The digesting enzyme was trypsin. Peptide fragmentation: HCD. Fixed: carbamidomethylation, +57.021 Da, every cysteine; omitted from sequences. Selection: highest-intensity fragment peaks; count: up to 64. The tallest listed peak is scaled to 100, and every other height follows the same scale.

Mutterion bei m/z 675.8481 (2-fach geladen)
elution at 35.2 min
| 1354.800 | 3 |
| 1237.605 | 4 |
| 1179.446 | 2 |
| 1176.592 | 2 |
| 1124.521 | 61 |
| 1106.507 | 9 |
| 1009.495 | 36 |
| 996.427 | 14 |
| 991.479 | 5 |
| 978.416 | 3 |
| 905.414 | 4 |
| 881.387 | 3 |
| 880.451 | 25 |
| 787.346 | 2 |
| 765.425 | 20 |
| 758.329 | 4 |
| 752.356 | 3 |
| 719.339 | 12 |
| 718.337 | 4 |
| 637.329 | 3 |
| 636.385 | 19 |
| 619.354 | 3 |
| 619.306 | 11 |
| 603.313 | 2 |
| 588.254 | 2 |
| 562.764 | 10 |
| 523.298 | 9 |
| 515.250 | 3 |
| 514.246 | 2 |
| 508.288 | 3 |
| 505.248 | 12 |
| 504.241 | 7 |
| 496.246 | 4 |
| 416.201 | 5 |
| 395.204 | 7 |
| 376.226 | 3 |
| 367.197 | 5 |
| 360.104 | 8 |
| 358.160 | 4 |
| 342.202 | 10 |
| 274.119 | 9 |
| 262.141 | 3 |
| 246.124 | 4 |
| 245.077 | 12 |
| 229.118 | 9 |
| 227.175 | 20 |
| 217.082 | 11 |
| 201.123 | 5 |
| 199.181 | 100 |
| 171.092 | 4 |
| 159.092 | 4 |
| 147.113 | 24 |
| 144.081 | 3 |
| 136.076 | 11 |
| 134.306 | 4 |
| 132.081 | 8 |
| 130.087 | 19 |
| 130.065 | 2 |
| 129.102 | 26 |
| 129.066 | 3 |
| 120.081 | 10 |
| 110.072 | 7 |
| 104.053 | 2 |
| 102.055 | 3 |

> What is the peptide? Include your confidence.
1. LLDEDEIRGYK (prob. 0.99)

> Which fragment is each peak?
147.113 → y1+
367.197 → y3+
523.298 → y4+
636.385 → y5+
765.425 → y6+
880.451 → y7+
1009.495 → y8+
505.248 → y8++
1124.521 → y9+
562.764 → y9++
1237.605 → y10+
619.306 → y10++
227.175 → b2+
342.202 → b3+
129.102 → y1-H2O+
130.087 → y1-NH3+
619.354 → y5-NH3+
991.479 → y8-H2O+
496.246 → y8-H2O++
1106.507 → y9-H2O+
199.181 → a2+
201.123 → internal-LD-CO
217.082 → internal-DE-CO
229.118 → internal-LD
245.077 → internal-DE
358.160 → internal-LDE
360.104 → internal-DED
102.055 → imm E
136.076 → imm Y